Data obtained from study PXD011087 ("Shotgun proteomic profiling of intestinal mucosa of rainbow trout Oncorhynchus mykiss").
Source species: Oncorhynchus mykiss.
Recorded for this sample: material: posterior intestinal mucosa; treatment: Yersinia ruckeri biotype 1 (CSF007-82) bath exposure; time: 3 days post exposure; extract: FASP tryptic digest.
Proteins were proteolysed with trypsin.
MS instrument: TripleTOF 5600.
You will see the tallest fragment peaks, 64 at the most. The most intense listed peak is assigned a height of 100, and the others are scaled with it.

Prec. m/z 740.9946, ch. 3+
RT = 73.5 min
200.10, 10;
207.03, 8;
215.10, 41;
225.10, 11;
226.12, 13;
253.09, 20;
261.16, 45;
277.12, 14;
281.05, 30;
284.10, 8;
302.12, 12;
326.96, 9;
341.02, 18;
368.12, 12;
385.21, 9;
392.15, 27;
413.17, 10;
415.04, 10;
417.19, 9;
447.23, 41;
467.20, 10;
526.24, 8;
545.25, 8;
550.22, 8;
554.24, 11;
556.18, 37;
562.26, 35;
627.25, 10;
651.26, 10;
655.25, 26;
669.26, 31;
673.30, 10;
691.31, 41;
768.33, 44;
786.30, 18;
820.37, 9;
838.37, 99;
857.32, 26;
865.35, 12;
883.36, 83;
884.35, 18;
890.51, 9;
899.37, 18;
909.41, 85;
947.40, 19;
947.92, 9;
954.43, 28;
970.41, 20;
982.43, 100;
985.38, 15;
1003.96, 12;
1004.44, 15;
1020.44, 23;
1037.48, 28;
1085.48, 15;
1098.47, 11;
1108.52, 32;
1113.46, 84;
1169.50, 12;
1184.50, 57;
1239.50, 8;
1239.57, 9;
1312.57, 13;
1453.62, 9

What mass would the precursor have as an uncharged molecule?
A neutral mass of 2219.962 Da follows from (m/z − 1.00728) × 3.

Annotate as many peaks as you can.
200.10 = internal AQ | 215.10 = b2+ | 253.09 = internal DH | 261.16 = y2+ | 277.12 = internal FE | 368.12 = internal DHD | 385.21 = b4+ | 447.23 = y3+ | 562.26 = y4+ | 673.30 = y5-H2O+ | 691.31 = y5+ | 768.33 = b7+ | 820.37 = y6-H2O+ | 838.37 = y6+ | 865.35 = b8-H2O+ | 883.36 = b8+ | 909.41 = y7+ | 947.40 = y16++ | 954.43 = a9+ | 982.43 = b9+ | 1003.96 = y17++ | 1020.44 = y8-NH3+ | 1037.48 = y8+ | 1085.48 = a10+ | 1108.52 = y9+ | 1113.46 = b10+ | 1184.50 = b11+ | 1239.57 = y10+ | 1312.57 = b12+ | 1453.62 = y12+

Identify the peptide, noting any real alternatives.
{"DVLGMDHDVMAQAFEDWNK": "99%"}

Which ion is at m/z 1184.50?
The peak at m/z 1184.50 is b11+: the first 11 residues (DVLGMDHDVMA), charge 1+.

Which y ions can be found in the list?
y2, y3, y4, y5, y6, y7, y8, y9, y10, y12, y16 and y17.

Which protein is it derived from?
6-phosphogluconate dehydrogenase, decarboxylating (GSONMT00001777001, A0A060WX43), residues 207 to 225.

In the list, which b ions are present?
b2, b4, b7, b8, b9, b10, b11 and b12.